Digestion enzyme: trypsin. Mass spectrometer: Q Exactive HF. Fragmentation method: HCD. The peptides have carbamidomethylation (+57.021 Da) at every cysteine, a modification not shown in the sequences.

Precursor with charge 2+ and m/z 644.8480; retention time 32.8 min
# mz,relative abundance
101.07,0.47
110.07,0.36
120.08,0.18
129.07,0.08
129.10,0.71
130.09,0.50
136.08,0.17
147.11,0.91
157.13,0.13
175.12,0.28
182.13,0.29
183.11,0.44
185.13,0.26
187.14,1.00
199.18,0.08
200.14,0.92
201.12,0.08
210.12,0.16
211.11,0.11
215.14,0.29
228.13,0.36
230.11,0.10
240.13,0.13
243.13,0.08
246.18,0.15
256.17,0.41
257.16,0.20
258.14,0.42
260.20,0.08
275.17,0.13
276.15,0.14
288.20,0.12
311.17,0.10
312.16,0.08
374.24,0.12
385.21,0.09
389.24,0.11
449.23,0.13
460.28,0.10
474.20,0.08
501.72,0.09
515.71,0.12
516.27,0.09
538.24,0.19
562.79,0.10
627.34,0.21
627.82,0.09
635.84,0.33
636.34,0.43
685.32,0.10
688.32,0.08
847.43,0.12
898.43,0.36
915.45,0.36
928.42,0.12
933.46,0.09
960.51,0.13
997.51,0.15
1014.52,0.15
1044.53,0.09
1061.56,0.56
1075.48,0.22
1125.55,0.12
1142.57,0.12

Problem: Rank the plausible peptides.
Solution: QVTISRDDVQK 99%

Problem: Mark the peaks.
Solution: TI-CO internal at 187.14; a2 at 200.14; y1 at 147.11; y1-H2O at 129.10; y9 at 1061.56; y1-NH3 at 130.09; a1 at 101.07; VT-H2O internal at 183.11; precursor-NH3 2+ at 636.34; y2-NH3 at 258.14; b8 at 915.45; b2 at 228.13; b8-NH3 at 898.43; precursor-H2O 2+ at 635.84; TI internal at 215.14; y2-H2O at 257.16; b2-H2O at 210.12; b9 at 1014.52; b9-NH3 at 997.51; y8 at 960.51; b8-H2O 2+ at 449.23; y2 at 275.17; b10 at 1142.57; y7 at 847.43; b10-NH3 at 1125.55; y3 at 374.24; b2-NH3 at 211.11; b3-H2O at 311.17; b10-H2O 2+ at 562.79; y9-NH3 at 1044.53; b3-NH3 at 312.16; VT internal at 201.12; SRDD internal at 474.20